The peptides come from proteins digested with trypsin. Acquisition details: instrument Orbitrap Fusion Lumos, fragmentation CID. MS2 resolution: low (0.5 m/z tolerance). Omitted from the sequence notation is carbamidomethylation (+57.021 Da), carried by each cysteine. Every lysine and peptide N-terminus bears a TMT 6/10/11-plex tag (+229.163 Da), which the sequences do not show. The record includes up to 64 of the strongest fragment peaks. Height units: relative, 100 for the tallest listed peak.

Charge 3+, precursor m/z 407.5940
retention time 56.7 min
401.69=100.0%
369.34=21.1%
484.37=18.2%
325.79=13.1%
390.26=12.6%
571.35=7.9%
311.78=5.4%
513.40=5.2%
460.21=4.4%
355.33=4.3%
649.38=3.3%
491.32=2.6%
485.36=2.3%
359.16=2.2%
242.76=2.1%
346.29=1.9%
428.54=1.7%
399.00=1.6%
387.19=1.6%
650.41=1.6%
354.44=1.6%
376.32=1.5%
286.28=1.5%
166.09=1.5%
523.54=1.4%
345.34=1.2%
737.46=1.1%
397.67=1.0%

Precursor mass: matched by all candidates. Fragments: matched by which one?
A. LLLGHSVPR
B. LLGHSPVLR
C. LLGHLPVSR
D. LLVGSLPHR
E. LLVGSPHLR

Option: B; peptide: LLGHSPVLR. How many b and y ions does each candidate match? 1 for A, 12 for B, 7 for C, 2 for D and 1 for E.

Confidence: secure, 99%
Peaks accounted for: 484.37 is y4 | 242.76 is y4++ | 571.35 is y5 +S | 513.40 is b3 +LLG | 325.79 is b4++ +H | 737.46 is b5 +S | 369.34 is b5++ | 401.69 is p-H2O+++